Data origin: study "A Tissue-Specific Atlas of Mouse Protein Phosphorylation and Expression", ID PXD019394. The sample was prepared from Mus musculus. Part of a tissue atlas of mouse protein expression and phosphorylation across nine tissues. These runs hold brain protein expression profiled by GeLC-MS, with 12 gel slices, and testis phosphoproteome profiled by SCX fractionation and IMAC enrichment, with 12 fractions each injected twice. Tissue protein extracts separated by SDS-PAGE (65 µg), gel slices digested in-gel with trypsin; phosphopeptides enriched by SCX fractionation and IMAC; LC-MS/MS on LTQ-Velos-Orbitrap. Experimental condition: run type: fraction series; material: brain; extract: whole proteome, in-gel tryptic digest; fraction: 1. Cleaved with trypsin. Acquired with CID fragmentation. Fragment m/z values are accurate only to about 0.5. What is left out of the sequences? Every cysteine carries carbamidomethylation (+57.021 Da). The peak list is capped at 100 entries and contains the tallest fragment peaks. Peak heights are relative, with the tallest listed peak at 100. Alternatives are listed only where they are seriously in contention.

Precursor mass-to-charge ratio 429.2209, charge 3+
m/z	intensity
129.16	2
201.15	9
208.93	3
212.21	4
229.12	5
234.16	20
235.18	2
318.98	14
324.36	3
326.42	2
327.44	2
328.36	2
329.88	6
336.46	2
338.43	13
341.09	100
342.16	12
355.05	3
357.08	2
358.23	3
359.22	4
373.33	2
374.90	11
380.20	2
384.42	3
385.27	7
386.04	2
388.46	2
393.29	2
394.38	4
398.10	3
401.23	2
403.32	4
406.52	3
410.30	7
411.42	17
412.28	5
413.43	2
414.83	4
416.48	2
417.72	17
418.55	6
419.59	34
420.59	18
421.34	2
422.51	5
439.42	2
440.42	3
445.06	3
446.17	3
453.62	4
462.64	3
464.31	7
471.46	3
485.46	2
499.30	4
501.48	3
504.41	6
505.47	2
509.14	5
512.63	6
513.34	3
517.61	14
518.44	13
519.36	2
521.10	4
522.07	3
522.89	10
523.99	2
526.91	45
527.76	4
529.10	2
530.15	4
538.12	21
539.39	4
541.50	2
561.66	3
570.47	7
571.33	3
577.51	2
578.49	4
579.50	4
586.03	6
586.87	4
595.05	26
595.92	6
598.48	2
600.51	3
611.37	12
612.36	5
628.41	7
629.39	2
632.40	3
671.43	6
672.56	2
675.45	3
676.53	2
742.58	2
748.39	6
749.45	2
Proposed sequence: PNNLVHFTESK [99%]
Theoretical neutral mass: 1284.6463 Da | Mass error: -4.2 ppm | Explained intensity: 26% | Backbone bonds with an ion: 6 of 10 | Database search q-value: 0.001 | From protein: E3 ubiquitin-protein ligase UBR4 (Ubr4, A2AN08) | Position in protein: 2583-2593 | Organism: Mus musculus
What each peak is:
234.16: y2
464.31: y4
611.37: y5
748.39: y6
374.90: y6 2+
595.05: y10 2+
212.21: b2
675.45: b6
338.43: b6 2+
526.91: b9 2+
538.12: y9 2+ or b5
612.36: y5 13C
676.53: b6 13C
749.45: y6 13C